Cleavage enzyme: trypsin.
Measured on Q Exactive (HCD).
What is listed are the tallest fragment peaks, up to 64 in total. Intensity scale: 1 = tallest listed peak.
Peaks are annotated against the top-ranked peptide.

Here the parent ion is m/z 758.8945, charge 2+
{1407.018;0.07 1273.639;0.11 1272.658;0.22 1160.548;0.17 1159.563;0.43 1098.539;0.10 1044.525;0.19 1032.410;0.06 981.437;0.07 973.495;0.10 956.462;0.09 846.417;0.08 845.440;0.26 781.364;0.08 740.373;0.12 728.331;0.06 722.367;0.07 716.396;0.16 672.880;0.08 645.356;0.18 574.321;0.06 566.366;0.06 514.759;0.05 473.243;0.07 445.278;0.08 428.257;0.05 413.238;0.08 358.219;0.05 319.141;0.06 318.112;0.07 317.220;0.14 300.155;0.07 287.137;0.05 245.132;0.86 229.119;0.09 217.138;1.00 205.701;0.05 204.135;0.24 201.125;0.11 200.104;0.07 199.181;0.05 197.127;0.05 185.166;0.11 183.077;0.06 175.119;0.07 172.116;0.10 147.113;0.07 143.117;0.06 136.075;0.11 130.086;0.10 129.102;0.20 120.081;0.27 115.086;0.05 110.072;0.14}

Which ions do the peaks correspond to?
147.113: y1
204.135: y2
317.220: y3
445.278: y4
574.321: y5
645.356: y6
716.396: y7
845.440: y8
973.495: y9
1044.525: y10
1159.563: y11
1272.658: y12
245.132: b2
358.219: b3
473.243: b4
129.102: y1-18
130.086: y1-17
428.257: y4-17
956.462: y9-17
217.138: a2
200.104: AQ internal
201.125: ID-28 internal
229.119: ID internal
300.155: IDA internal
413.238: LIDA internal

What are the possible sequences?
{"MLIDAQEAAEQLGK": "secure, 99%"}